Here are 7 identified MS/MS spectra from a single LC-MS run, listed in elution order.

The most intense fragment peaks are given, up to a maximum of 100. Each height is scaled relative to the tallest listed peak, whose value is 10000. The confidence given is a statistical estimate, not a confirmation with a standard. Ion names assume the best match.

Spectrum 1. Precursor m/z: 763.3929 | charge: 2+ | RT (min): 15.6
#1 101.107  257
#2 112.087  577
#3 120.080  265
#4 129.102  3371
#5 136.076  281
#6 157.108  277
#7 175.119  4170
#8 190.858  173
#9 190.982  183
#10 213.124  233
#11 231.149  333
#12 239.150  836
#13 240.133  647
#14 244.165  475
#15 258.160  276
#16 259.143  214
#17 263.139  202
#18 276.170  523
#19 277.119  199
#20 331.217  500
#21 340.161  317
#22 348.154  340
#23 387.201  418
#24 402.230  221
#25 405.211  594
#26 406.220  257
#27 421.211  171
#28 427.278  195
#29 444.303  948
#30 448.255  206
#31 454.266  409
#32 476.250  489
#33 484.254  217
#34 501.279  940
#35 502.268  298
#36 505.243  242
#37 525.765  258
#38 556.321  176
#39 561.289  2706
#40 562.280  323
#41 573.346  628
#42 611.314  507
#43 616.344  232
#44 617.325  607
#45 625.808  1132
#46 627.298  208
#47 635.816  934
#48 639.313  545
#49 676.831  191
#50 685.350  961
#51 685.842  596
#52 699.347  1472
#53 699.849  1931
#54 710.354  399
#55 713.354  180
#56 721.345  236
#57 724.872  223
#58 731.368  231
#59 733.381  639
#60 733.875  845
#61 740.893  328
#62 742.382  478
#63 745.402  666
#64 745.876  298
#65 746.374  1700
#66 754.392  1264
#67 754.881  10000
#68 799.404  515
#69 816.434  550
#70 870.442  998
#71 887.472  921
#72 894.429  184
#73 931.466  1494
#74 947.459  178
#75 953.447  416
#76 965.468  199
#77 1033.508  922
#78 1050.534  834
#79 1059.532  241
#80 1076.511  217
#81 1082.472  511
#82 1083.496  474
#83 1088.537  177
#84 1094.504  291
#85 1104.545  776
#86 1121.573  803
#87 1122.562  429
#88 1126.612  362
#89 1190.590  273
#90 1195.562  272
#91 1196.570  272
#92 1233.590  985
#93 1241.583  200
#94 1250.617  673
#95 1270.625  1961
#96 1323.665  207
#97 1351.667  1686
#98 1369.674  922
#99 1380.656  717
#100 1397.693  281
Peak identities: 101.11 -> a1; 112.09 -> immonium R-NH3; 120.08 -> immonium F; 136.08 -> immonium Y; 157.11 -> y1-H2O; 175.12 -> y1; 258.16 -> b2-H2O; 259.14 -> b2-NH3; 276.17 -> b2; 277.12 -> internal-FE; 331.22 -> y2; 348.15 -> internal-FEA; 387.20 -> b3-H2O; 405.21 -> b3; 427.28 -> y3-NH3; 444.30 -> y3; 448.26 -> a4; 476.25 -> b4; 525.77 -> y8++; 556.32 -> y4-NH3; 561.29 -> y9++; 573.35 -> y4; 611.31 -> a5; 625.81 -> y10++; 639.31 -> b5; 685.35 -> y5-NH3; 699.35 -> y11++; 699.85 -> y11++ isotope; 710.35 -> b6; 754.39 -> p-H2O++; 754.88 -> p-NH3++; 799.40 -> y6-NH3; 816.43 -> y6; 870.44 -> y7-NH3; 887.47 -> y7; 953.45 -> b8; 1033.51 -> y8-NH3; 1050.53 -> y8; 1082.47 -> b9; 1104.55 -> y9-NH3; 1121.57 -> y9; 1195.56 -> b10; 1196.57 -> b10 isotope; 1233.59 -> y10-NH3; 1250.62 -> y10; 1323.67 -> a11; 1351.67 -> b11; 1380.66 -> y11-NH3; 1397.69 -> y11
Call: KFEAYANEEIRR (99%)
Precursor mass error: +1.8 ppm; Taxon: Cellulophaga lytica; Observed mass: 1524.771 Da

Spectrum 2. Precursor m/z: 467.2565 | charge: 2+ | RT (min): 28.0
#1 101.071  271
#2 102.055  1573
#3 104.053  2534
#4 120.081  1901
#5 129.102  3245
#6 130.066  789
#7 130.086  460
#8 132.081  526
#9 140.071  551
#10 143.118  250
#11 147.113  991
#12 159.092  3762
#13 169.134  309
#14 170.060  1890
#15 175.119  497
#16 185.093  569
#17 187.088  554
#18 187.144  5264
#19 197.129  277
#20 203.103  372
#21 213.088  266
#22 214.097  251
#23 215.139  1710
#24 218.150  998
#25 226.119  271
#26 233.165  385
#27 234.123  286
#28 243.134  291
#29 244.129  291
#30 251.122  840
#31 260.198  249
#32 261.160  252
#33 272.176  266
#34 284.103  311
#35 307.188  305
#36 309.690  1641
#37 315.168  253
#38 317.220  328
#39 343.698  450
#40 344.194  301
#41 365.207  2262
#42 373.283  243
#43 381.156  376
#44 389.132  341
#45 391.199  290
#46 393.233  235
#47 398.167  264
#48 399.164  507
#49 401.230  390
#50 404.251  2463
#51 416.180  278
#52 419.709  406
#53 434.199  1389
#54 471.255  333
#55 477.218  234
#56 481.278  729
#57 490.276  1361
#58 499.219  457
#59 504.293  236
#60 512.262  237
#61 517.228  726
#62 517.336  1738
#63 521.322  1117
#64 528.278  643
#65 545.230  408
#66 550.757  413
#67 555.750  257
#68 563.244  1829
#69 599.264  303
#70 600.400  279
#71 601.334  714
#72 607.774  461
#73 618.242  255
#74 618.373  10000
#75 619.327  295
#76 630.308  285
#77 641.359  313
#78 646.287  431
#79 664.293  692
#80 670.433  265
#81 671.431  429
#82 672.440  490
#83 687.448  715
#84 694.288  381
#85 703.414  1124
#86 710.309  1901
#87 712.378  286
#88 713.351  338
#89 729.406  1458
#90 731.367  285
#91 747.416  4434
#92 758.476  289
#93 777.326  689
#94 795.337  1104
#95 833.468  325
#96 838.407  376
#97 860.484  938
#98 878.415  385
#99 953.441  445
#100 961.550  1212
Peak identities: 102.06 -> a1; 129.10 -> y1-H2O; 130.09 -> y1-NH3; 147.11 -> y1; 159.09 -> immonium W; 203.10 -> a2; 213.09 -> b2-H2O; 218.15 -> y2; 317.22 -> y3; 343.70 -> y6-NH3++; 399.16 -> b3-H2O; 404.25 -> y4; 517.34 -> y5; 703.41 -> y6
Call: ETWLSVAK (99%)
Precursor mass error: +1.8 ppm; Taxon: Cellulophaga lytica; Observed mass: 932.498 Da
Probable co-eluting peptide: MFKDGDTITIEPFRAK (4+), giving 521.32 -> y4; 618.37 -> y5; 694.29 -> b6; 747.42 -> y6; 795.34 -> b7; 961.55 -> y8

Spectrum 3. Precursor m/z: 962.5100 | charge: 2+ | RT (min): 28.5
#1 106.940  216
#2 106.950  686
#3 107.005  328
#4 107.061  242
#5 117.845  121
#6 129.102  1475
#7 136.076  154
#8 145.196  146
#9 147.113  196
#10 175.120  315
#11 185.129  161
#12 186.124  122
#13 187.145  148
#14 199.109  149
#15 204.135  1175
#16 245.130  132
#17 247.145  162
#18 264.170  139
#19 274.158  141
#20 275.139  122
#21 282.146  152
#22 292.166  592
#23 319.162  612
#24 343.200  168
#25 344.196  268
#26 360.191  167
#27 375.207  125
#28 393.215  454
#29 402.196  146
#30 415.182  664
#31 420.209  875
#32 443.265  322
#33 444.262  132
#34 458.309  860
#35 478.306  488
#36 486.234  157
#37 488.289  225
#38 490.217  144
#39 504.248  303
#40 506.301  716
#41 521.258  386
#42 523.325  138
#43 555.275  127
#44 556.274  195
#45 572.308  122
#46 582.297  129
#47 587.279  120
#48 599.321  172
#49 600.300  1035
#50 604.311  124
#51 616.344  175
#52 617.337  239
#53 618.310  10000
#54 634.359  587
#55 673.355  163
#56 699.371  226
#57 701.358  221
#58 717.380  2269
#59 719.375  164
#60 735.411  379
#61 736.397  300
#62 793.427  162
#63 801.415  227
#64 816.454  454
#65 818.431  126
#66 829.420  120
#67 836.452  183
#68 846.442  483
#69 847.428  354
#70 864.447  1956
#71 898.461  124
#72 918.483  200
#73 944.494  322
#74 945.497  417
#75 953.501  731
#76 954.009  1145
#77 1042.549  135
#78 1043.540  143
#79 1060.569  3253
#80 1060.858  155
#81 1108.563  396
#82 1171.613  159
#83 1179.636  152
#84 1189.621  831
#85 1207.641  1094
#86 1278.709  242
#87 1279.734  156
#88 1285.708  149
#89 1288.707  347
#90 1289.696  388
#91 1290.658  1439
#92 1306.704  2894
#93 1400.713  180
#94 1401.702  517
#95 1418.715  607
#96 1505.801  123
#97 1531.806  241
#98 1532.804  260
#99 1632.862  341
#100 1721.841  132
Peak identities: 129.10 -> y1-H2O; 136.08 -> immonium Y; 147.11 -> y1; 186.12 -> y2-H2O; 199.11 -> internal-PT; 204.14 -> y2; 245.13 -> internal-PF; 247.15 -> internal-FV; 264.17 -> a2; 274.16 -> b2-H2O; 275.14 -> b2-NH3; 292.17 -> b2; 319.16 -> y3; 343.20 -> internal-TIQ; 344.20 -> internal-PFV; 375.21 -> b3-H2O; 393.22 -> b3; 402.20 -> y4-H2O; 415.18 -> internal-PTTD; 420.21 -> y4; 443.27 -> internal-PFVV; 478.31 -> a4; 488.29 -> b4-H2O; 506.30 -> b4; 521.26 -> y5; 600.30 -> y6-H2O; 616.34 -> b5-H2O; 617.34 -> b5-NH3; 618.31 -> y6; 634.36 -> b5; 699.37 -> y7-H2O; 701.36 -> y13-NH3++; 717.38 -> y7; 735.41 -> b6; 816.45 -> y8; 836.45 -> a7; 846.44 -> b7-H2O; 847.43 -> b7-NH3; 864.45 -> b7; 898.46 -> y16++; 945.50 -> y9-H2O; 953.50 -> p-H2O++; 954.01 -> p-H2O++ isotope; 1042.55 -> y10-H2O; 1043.54 -> y10-NH3; 1060.57 -> y10; 1108.56 -> b9; 1171.61 -> y11-H2O; 1179.64 -> a10; 1189.62 -> y11; 1207.64 -> b10; 1278.71 -> a11; 1288.71 -> b11-H2O; 1290.66 -> y12; 1306.70 -> b11; 1400.71 -> y13-H2O; 1401.70 -> y13-NH3; 1418.72 -> y13; 1531.81 -> y14; 1532.80 -> y14 isotope; 1632.86 -> y15
Call: KYTIQTEPFVVPTTDGK (99%)
Precursor mass error: +3.4 ppm; Taxon: Cellulophaga lytica; Observed mass: 1923.005 Da

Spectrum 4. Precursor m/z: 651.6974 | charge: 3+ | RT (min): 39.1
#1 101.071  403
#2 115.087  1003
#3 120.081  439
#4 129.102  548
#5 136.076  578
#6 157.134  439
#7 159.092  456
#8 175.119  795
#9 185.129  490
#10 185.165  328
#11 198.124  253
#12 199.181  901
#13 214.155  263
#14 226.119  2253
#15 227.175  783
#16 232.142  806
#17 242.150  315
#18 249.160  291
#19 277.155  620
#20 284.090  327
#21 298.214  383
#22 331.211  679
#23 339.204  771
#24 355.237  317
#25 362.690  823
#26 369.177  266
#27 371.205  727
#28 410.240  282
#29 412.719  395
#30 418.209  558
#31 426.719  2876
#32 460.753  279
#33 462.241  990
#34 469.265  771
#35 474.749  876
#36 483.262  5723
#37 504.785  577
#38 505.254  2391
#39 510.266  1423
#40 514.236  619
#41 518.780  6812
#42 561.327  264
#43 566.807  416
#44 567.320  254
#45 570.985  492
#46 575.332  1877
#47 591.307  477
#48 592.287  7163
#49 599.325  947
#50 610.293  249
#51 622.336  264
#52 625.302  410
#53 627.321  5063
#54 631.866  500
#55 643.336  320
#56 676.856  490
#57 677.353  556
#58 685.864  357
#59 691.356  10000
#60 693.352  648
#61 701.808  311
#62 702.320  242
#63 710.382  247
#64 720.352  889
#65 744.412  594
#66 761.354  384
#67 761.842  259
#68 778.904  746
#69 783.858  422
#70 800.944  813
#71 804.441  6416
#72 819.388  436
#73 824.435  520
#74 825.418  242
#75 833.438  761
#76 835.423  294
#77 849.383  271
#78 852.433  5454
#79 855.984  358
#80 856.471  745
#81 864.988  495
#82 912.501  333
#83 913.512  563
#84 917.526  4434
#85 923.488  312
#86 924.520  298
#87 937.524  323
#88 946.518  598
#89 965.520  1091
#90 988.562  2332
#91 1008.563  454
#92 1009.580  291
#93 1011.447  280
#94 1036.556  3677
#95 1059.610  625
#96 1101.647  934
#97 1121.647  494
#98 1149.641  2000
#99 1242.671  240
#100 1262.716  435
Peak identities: 101.07 -> immonium Q; 157.13 -> internal-LA-CO; 175.12 -> y1; 185.13 -> internal-LA; 198.12 -> internal-PQ-CO; 199.18 -> internal-LL-CO; 214.16 -> internal-QL-CO; 226.12 -> internal-PQ; 227.18 -> internal-LL; 232.14 -> y2; 242.15 -> internal-QL; 298.21 -> internal-LAL; 331.21 -> y3; 339.20 -> internal-LPQ; 362.69 -> b6++; 410.24 -> internal-PQLA; 418.21 -> b7-NH3++; 426.72 -> b7++; 474.75 -> b8-NH3++; 483.26 -> b8++; 505.25 -> y4; 510.27 -> b9-NH3++; 514.24 -> b4; 518.78 -> b9++; 566.81 -> b10-NH3++; 592.29 -> y5; 599.33 -> a5; 610.29 -> b5-NH3; 627.32 -> b5; 631.87 -> b11++; 691.36 -> y6; 804.44 -> y7; 824.44 -> a7; 852.43 -> b7; 917.53 -> y8; 937.52 -> a8; 965.52 -> b8; 988.56 -> y9; 1008.56 -> a9; 1036.56 -> b9; 1101.65 -> y10; 1121.65 -> a10; 1149.64 -> b10; 1262.72 -> b11
Call: NRENLPQLALLVSC[+71.0371]VGR (90%)
Taxon: Cellulophaga lytica; Observed mass: 1952.070 Da

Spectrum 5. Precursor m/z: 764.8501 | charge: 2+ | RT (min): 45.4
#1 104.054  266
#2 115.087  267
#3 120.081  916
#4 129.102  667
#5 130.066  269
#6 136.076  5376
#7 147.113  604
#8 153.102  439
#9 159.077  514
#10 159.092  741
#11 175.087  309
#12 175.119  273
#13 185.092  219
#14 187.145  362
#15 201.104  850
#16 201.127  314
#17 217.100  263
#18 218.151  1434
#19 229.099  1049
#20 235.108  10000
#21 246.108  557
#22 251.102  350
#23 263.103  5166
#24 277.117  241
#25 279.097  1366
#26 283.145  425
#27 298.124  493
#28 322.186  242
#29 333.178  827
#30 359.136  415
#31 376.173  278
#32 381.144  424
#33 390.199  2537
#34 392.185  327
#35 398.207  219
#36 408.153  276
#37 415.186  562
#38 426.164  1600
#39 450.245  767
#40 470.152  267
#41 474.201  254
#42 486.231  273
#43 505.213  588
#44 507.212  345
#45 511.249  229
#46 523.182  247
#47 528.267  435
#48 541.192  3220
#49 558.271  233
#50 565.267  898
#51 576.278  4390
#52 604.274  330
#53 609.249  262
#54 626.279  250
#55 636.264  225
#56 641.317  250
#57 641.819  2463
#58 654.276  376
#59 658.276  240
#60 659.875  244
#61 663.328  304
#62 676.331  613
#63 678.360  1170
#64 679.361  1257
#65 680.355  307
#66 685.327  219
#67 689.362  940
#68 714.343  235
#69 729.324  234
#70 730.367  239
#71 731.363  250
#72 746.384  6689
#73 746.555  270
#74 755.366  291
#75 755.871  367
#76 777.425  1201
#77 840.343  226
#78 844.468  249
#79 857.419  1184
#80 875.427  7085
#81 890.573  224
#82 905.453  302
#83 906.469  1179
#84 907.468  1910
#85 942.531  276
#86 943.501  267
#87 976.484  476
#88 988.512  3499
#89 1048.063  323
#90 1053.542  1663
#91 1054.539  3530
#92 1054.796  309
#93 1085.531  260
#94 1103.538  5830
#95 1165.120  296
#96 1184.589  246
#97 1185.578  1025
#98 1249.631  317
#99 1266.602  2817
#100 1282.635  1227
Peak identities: 120.08 -> immonium F; 129.10 -> y1-H2O; 136.08 -> immonium Y; 147.11 -> y1; 159.09 -> immonium W; 218.15 -> y2; 235.11 -> a2; 251.10 -> internal-YD-CO; 263.10 -> b2; 279.10 -> internal-YD; 333.18 -> y3; 359.14 -> internal-WGD; 390.20 -> y4; 392.19 -> internal-YDI; 408.15 -> b3-H2O; 415.19 -> internal-DIEG; 426.16 -> b3; 523.18 -> b4-H2O; 541.19 -> b4; 558.27 -> y5-H2O; 576.28 -> y5; 626.28 -> a5; 636.26 -> b5-H2O; 654.28 -> b5; 689.36 -> y6; 746.38 -> y7; 840.34 -> b7; 857.42 -> y8-H2O; 875.43 -> y8; 988.51 -> y9; 1085.53 -> y10-H2O; 1103.54 -> y10; 1266.60 -> y11
Call: DFYDIEGLWGDAK (99%)
Precursor mass error: -1.7 ppm; Taxon: Cellulophaga lytica; Observed mass: 1527.686 Da
Probable co-eluting peptide: TGSPMFEVLDQFR (2+), giving 159.08 -> b2; 175.12 -> y1; 246.11 -> b3; 322.19 -> y2; 450.25 -> y3; 474.20 -> b5; 678.36 -> y5; 777.43 -> y6; 906.47 -> y7; 1053.54 -> y8

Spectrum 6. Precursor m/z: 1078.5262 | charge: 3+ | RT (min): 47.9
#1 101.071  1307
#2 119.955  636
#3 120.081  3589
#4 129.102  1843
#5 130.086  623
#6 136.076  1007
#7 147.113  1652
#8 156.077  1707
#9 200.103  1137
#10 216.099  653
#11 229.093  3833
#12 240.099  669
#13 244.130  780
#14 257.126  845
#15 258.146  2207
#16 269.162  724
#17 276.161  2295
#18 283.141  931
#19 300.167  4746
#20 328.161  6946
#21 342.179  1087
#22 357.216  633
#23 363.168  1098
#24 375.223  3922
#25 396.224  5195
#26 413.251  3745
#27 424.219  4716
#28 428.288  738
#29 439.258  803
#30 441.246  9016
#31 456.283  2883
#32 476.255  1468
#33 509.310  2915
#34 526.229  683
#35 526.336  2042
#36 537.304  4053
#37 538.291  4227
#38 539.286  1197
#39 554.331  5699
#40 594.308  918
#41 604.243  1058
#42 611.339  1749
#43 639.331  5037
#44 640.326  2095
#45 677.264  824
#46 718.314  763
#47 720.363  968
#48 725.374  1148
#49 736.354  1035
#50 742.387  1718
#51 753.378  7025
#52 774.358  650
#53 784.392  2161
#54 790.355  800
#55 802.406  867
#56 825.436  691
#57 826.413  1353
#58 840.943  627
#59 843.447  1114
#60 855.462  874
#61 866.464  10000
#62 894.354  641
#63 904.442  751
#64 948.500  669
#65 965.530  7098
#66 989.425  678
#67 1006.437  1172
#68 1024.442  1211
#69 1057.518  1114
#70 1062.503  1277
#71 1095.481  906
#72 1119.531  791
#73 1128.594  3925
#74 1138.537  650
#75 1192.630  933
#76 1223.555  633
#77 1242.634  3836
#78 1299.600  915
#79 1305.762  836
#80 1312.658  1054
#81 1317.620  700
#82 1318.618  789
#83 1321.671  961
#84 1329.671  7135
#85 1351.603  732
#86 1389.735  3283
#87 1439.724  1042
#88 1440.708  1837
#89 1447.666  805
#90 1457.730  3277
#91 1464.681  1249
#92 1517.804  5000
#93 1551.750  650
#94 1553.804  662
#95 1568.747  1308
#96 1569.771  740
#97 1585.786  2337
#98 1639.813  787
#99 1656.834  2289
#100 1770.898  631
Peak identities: 101.07 -> immonium Q; 120.08 -> immonium F; 129.10 -> y1-H2O; 130.09 -> y1-NH3; 136.08 -> immonium Y; 147.11 -> y1; 200.10 -> internal-AQ; 216.10 -> internal-NT; 229.09 -> b3; 257.13 -> internal-QQ; 258.15 -> y2-H2O; 300.17 -> a4; 328.16 -> b4; 357.22 -> y3-H2O; 375.22 -> y3; 413.25 -> a5; 424.22 -> b5-NH3; 441.25 -> b5; 526.34 -> a6; 537.30 -> b6-NH3; 538.29 -> y4; 554.33 -> b6; 639.33 -> y5; 720.36 -> y12-H2O++; 725.37 -> b8-NH3; 736.35 -> y6-NH3; 742.39 -> b8; 753.38 -> y6; 784.39 -> y13-H2O++; 825.44 -> b9-H2O; 826.41 -> b9-NH3; 843.45 -> b9; 866.46 -> y7; 948.50 -> y8-NH3; 965.53 -> y8; 1128.59 -> y9; 1242.63 -> y10; 1299.60 -> b14-H2O; 1312.66 -> y11-NH3; 1317.62 -> b14; 1318.62 -> b14 isotope; 1329.67 -> y11; 1439.72 -> y12-H2O; 1440.71 -> y12-NH3; 1447.67 -> b15-NH3; 1457.73 -> y12; 1464.68 -> b15; 1551.75 -> y28-NH3++; 1568.75 -> y13-NH3; 1585.79 -> y13; 1639.81 -> y14-NH3; 1656.83 -> y14
Call: GGNVLIGMTGNTDSFLAQQSNYVLNTYVEK (90%)
Precursor mass error: -4.4 ppm; Taxon: Cellulophaga lytica; Observed mass: 3232.557 Da

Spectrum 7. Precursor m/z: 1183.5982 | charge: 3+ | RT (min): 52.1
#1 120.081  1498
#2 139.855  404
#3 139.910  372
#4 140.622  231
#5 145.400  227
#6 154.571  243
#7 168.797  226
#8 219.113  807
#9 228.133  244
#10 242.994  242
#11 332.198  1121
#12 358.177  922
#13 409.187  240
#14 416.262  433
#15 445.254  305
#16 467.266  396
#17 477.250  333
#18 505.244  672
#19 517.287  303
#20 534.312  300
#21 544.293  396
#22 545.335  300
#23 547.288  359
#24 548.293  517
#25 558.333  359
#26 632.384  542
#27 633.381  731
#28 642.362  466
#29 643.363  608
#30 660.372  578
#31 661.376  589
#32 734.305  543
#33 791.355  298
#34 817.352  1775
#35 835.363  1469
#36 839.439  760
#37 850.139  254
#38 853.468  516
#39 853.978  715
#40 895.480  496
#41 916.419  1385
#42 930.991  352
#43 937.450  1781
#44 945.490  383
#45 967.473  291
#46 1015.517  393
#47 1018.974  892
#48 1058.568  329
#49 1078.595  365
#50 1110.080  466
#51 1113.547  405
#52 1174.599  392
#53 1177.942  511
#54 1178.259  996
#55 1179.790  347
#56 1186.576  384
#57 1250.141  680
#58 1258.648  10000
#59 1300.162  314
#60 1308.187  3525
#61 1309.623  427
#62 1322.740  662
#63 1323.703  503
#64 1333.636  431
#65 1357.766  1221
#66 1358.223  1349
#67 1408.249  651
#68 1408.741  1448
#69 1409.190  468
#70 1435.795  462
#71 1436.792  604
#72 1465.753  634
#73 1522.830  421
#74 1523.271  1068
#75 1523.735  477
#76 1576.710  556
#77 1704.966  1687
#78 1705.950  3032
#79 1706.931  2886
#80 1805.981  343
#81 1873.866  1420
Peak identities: 120.08 -> immonium F; 228.13 -> internal-LN; 358.18 -> b3; 409.19 -> internal-FFN; 445.25 -> y4; 477.25 -> a4; 505.24 -> b4; 558.33 -> y5; 734.31 -> b6; 817.35 -> b7-H2O; 835.36 -> b7; 895.48 -> y17++; 916.42 -> b8-H2O; 930.99 -> y18++; 945.49 -> y9; 1058.57 -> y10; 1110.08 -> y21++; 1113.55 -> b10-NH3; 1174.60 -> y22++; 1177.94 -> p-NH3+++; 1250.14 -> y24-NH3++; 1258.65 -> y24++; 1308.19 -> y25++; 1408.25 -> y27++; 1408.74 -> y27++ isotope; 1465.75 -> y28++
Call: [-17.0265]-QVFFNDTVVPAENMLAGRGEGFKIAMNALNVGR (90%)
Precursor mass error: +0.7 ppm; Taxon: Cellulophaga lytica; Observed mass: 3547.773 Da

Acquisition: Species in the dataset: Cellulophaga lytica and Pseudosulfitobacter pseudonitzschiae. Recorded for this sample: material: cells from agar colonies; medium: RMAR agar (1.2% agar). The proteins had been digested by trypsin. The spectra come from Orbitrap Exploris 480, and fragmentation was by HCD.